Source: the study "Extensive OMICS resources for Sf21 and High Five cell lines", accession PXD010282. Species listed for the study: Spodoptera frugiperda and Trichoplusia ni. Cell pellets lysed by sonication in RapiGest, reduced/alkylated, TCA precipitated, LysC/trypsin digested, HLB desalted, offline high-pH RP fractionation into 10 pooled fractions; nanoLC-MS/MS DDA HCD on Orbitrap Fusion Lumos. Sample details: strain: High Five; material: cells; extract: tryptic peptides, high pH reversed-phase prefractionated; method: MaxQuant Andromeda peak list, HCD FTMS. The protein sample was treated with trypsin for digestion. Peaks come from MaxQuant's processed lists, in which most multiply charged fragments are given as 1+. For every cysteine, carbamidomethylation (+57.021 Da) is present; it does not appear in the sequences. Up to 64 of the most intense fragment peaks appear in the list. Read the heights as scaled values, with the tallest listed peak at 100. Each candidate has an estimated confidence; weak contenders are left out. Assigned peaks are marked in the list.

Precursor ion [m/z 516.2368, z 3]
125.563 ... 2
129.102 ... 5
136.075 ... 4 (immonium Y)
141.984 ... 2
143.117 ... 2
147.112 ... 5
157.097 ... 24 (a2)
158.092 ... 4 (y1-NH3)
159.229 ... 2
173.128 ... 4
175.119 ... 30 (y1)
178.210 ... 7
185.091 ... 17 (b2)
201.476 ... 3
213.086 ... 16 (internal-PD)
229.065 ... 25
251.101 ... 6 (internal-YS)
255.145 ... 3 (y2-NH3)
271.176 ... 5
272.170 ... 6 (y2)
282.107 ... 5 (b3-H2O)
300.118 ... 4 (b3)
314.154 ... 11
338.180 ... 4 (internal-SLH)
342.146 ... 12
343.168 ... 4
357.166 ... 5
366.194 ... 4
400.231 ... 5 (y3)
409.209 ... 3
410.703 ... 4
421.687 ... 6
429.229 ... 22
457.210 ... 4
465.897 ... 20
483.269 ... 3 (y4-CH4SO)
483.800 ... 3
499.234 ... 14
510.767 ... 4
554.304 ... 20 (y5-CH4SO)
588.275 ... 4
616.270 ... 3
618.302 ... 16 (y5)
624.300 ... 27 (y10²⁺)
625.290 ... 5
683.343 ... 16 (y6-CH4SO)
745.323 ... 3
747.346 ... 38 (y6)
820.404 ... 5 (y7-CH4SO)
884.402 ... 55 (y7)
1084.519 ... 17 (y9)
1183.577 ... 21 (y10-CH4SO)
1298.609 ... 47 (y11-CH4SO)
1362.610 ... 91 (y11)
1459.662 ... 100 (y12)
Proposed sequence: SPDYSLHEAM(+15.99)QPR, confident, 99%
Precursor error: +0.2 ppm
Cleavages seen: 10 of 12
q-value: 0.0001
From protein: Uncharacterized protein LOC113494126 isoform X1 (LOC113494126, A0A7E5VIJ3)
Location: 2141-2153
Order not shown by the fragments: S5-L6, A9-M10